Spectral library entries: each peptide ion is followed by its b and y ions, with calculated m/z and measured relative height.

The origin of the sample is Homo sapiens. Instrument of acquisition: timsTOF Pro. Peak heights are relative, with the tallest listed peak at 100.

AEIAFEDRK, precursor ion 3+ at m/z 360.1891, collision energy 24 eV
274.1454 52.0 [y4^2], 303.2139 55.3 [y2], 347.6796 50.6 [y5^2], 383.1981 50.6 [y6^2], 418.2408 40.1 [y3], 547.2834 55.3 [y4], 694.3519 100.0 [y5], 765.3890 55.9 [y6]
776.3461 50.6 [b7]

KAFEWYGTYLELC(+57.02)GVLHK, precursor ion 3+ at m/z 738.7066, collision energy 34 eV
284.1717 31.3 [y2], 347.2078 37.4 [b3], 397.2558 35.9 [y3], 413.2001 44.3 [b6^2], 413.7338 100.0 [y7^2], 476.2504 58.0 [b4], 478.2551 39.7 [y8^2], 492.2347 19.1 [b8^2]
553.3456 42.7 [y5], 662.3297 52.7 [b5], 694.8297 41.2 [b11^2], 713.3763 41.2 [y6], 825.3930 35.9 [b6], 826.4604 64.1 [y7], 882.4145 23.7 [b7], 955.5030 61.1 [y8]
983.4622 37.4 [b8], 1043.5088 44.3 [y17^2], 1146.5255 23.7 [b9], 1259.6095 22.1 [b10]

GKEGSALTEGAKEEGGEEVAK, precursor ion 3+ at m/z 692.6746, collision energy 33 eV
315.1663 100.0 [b3], 459.2198 50.5 [b5], 694.3386 10.5 [b14^2], 717.3414 51.6 [y14^2], 881.4287 72.6 [y18^2], 945.9500 45.3 [y19^2], 947.4316 29.5 [y9], 1075.5266 23.2 [y10]

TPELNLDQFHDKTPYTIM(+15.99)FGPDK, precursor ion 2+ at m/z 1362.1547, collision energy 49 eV
416.2140 100.0 [y4], 441.2344 55.4 [b4], 555.2773 46.4 [b5], 710.3178 69.6 [y6], 783.3883 39.3 [b7], 823.4019 89.3 [y7], 1058.5153 51.8 [b9], 1184.5657 60.7 [y10]
1195.5742 58.9 [b10]

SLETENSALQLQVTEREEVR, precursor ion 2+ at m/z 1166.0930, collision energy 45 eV
274.1874 73.2 [y2], 403.2299 59.1 [y3], 431.2137 56.3 [b4], 688.3737 90.1 [y5], 1145.5909 100.0 [y9]

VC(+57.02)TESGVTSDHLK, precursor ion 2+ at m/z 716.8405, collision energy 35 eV
260.1064 86.9 [b2], 361.1540 14.3 [b3], 490.1966 50.0 [b4], 577.2286 63.1 [b5], 599.3148 11.9 [y5], 634.2501 57.1 [b6], 700.3624 81.0 [y6], 799.4308 41.7 [y7]
834.3662 14.3 [b8], 856.4523 100.0 [y8], 943.4843 72.6 [y9], 1072.5270 67.9 [y10], 1173.4841 15.5 [b11], 1173.5746 58.3 [y11], 1286.5681 11.9 [b12], 1333.6052 60.7 [y12]

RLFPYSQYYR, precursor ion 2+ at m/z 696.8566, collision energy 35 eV
338.1823 50.5 [y2], 417.2609 49.4 [b3], 501.2456 42.8 [y3], 514.3137 49.4 [b4], 629.3042 90.1 [y4], 677.3770 50.5 [b5], 716.3362 52.7 [y5], 764.4090 45.0 [b6]
879.3995 43.9 [y6], 892.4676 53.9 [b7], 976.4523 100.0 [y7], 1055.5309 34.1 [b8], 1123.5208 11.0 [y8], 1236.6047 12.1 [y9]